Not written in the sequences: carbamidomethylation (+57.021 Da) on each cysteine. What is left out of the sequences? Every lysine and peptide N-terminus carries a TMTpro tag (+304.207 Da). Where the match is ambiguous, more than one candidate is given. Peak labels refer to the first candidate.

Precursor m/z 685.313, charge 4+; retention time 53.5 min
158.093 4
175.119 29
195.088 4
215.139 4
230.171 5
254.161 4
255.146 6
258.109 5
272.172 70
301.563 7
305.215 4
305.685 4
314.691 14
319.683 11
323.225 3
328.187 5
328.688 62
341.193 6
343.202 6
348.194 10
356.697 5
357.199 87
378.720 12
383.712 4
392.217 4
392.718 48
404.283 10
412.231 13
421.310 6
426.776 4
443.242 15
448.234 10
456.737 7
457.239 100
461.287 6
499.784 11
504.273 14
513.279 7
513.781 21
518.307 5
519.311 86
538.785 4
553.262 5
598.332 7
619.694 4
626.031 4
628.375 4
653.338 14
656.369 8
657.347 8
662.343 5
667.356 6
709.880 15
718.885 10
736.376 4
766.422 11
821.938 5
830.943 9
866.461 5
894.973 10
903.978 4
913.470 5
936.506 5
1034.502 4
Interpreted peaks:
- 175.12: y1 +R
- 272.17: y2 +P
- 404.28: b1 +V
- 519.31: b2 +D
- 656.37: b3 +H
- 328.69: b3 2+
- 357.20: b4 2+ +G
- 392.72: b5 2+ +A
- 913.47: b6 +E
- 457.24: b6 2+
- 513.78: b7 2+ +I
- 158.09: y1-NH3
- 254.16: y2-H2O
- 255.15: y2-NH3
- 341.19: y3-H3PO4
- 412.23: y4-H3PO4
- 598.33: y6-H3PO4
- 553.26: y10-H3PO4 2+
- 319.68: b3-H2O 2+
- 348.19: b4-H2O 2+
- 766.42: b5-H2O
- 383.71: b5-H2O 2+
- 448.23: b6-H2O 2+
- 628.38: a3
- 195.09: HG internal
- 215.14: IT internal
- 258.11: GAE internal
- 305.22: intact tag
Proposed peptide: VDHGAEIITQS[Phospho]PSRS[Phospho]SVAS[Phospho]PR, probability 35%; VDHGAEIITQS[Phospho]PS[Phospho]RSSVAS[Phospho]PR, probability 25%; VDHGAEIIT[Phospho]QS[Phospho]PSRSSVAS[Phospho]PR, probability 15%; VDHGAEIIT[Phospho]QSPSRS[Phospho]SVAS[Phospho]PR, probability 5%
Same sequence; the site is what is uncertain.
Protein: Microtubule-associated protein 2 (Map2, P20357)
Position in protein: 1773-1793
Taxon: Mus musculus
Precursor neutral mass: 2737.223 Da

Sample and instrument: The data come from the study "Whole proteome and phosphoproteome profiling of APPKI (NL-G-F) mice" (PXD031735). The sample was prepared from Mus musculus. The protease here was trypsin. Measured on Q Exactive HF (HCD).